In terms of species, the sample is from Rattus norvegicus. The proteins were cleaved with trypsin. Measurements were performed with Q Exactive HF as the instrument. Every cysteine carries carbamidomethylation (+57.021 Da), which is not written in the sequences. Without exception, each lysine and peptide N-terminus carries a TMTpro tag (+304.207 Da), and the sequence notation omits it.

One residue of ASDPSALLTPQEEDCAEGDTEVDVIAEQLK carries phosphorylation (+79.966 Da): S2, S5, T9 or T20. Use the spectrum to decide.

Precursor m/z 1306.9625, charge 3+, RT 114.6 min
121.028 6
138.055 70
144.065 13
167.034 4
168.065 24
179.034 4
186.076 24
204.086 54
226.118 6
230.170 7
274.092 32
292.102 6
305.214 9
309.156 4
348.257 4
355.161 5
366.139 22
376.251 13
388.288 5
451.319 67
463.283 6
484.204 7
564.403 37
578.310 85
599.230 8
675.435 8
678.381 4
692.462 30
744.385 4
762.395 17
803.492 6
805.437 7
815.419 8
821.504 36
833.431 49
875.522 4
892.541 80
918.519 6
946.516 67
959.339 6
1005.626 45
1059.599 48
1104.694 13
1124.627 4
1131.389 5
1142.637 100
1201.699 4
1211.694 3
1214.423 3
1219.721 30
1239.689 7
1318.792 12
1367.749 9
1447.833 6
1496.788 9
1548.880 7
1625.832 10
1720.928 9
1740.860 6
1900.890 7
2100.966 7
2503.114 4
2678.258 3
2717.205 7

The site is T9: ASDPSALLT(+79.97)PQEEDCAEGDTEVDVIAEQLK. A modification at T9 accounts for b6 at 833.431, b7 at 946.516 and b8 at 1059.599, whereas one at S5 does not. The observation of b3 at 578.310, b6 at 833.431 and b7 at 946.516 is consistent with T9 and inconsistent with S2. The fragment evidence, y11 at 1548.880 and y13 at 1720.928, agrees with T9 but not with T20.

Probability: 0.99
Interpreted peaks:
226.118  int PQ
305.214  whole tag
348.257  a1
355.161  int PQE
376.251  b1
451.319  y1
463.283  b2
484.204  int PQEE
564.403  y2
578.310  b3
599.230  int PQEED
675.435  y3-NH3
692.462  y3
744.385  b5-H2O
762.395  b5
803.492  y4-H2O
805.437  a6
815.419  b6-H2O
821.504  y4
833.431  b6
875.522  y5-NH3
892.541  y5
918.519  a7
946.516  b7
1005.626  y6
1059.599  b8
1104.694  y7
1142.637  b9-H3PO4
1219.721  y8
1239.689  b10-H3PO4
1318.792  y9
1367.749  b11-H3PO4
1447.833  y10
1496.788  b12-H3PO4
1548.880  y11
1625.832  b13-H3PO4
1720.928  y13
1740.860  b14-H3PO4
1900.890  b15-H3PO4
2100.966  b17-H3PO4
2503.114  b21-H3PO4
2717.205  b23-H3PO4